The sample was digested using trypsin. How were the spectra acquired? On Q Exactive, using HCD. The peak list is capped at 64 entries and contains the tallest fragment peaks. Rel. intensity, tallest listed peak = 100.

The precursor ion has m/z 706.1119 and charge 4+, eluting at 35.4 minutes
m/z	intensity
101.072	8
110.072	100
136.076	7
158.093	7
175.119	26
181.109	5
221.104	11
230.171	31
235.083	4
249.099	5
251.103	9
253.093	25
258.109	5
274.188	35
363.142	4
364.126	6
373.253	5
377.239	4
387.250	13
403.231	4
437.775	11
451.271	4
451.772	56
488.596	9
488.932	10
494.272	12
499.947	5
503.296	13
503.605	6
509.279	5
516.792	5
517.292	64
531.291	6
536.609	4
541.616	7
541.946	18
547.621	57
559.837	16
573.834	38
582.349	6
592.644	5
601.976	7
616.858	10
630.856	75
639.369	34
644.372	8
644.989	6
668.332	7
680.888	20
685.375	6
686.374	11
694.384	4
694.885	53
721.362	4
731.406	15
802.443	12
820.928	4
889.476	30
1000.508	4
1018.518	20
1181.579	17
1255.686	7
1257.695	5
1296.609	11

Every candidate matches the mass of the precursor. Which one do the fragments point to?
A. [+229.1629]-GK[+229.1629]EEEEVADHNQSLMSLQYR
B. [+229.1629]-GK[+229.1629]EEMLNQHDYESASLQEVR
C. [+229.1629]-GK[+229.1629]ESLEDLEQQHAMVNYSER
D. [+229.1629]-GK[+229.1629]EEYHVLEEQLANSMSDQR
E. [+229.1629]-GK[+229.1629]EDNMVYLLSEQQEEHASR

Answer B: [+229.1629]-GK[+229.1629]EEMLNQHDYESASLQEVR. Matched b and y ion counts: 3 for A, 22 for B, 2 for C, 3 for D and 2 for E.

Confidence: 99%
Ions assigned: [(101.072, "immonium Q"), (110.072, "immonium H"), (136.076, "immonium Y"), (158.093, "y1-NH3"), (175.119, "y1"), (230.171, "tag ion"), (253.093, "int. HD"), (258.109, "int. QE"), (274.188, "y2"), (387.250, "b3++"), (403.231, "y3"), (451.772, "b4++"), (509.279, "b9+++"), (517.292, "b5++"), (531.291, "y4"), (547.621, "b10+++"), (573.834, "b6++"), (601.976, "b11+++"), (630.856, "b7++"), (644.372, "y5"), (644.989, "b12+++"), (686.374, "b8-NH3++"), (694.885, "b8++"), (731.406, "y6"), (802.443, "y7"), (820.928, "b10++"), (889.476, "y8"), (1000.508, "y9-H2O"), (1018.518, "y9"), (1181.579, "y10"), (1296.609, "y11")]